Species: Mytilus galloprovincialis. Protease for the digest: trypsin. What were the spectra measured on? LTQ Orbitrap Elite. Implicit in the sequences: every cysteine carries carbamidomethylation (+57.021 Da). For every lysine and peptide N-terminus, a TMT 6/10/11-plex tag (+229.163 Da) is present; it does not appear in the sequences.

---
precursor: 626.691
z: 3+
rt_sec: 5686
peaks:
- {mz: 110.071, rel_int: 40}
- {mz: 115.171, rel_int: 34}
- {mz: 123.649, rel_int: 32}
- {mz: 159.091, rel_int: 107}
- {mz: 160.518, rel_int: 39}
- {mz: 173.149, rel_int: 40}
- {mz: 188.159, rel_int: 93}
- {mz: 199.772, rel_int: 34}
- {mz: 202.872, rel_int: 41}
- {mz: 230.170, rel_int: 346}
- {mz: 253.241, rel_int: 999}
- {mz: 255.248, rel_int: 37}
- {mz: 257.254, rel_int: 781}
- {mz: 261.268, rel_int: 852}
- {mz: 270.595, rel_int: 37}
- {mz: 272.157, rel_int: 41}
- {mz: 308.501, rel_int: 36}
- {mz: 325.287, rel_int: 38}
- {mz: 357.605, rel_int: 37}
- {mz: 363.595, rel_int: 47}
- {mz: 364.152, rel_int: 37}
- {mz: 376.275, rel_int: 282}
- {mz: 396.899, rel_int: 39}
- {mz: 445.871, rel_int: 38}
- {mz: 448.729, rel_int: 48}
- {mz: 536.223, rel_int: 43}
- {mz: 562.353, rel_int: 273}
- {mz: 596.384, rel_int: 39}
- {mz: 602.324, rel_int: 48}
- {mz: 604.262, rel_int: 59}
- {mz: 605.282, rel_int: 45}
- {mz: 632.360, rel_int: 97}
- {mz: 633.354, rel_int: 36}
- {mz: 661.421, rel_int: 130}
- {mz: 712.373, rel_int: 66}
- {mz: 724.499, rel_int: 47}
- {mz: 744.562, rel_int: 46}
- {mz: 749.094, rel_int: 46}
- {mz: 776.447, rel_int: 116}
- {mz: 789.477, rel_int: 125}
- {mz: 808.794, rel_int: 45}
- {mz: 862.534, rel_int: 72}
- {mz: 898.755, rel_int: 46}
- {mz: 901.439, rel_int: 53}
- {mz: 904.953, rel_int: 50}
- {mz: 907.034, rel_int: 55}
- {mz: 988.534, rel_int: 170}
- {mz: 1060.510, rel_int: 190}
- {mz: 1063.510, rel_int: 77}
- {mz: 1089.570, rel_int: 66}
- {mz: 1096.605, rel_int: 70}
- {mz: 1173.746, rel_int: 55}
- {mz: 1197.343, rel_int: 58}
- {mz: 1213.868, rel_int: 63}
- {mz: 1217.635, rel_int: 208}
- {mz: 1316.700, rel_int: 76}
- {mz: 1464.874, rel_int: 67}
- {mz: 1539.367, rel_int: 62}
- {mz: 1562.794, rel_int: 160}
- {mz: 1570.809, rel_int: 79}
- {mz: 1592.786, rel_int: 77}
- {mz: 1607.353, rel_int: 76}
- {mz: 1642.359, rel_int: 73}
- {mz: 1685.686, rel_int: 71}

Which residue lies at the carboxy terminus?
The residue is lysine (K).

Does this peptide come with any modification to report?
Negative.

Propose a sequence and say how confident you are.
SKDTPDDVWK, probability 0.99

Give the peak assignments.
| m/z | ion |
|---|---|
| 376.28 | y1 |
| 562.35 | y2 |
| 661.42 | y3 |
| 776.45 | y4 |
| 988.53 | y6 |
| 1089.57 | y7 |
| 789.48 | b3 |
| 1217.64 | b7 |
| 1316.70 | b8 |
| 159.09 | W immonium |
| 230.17 | whole tag |

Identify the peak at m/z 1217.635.
The m/z 1217.635 peak is b7, meaning the first 7 residues (SKDTPDD), charge 1+.

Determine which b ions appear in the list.
b3, b7 and b8.

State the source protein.
THO complex subunit 4 (MGAL_10B069846, A0A8B6CH34), residues 85 to 94.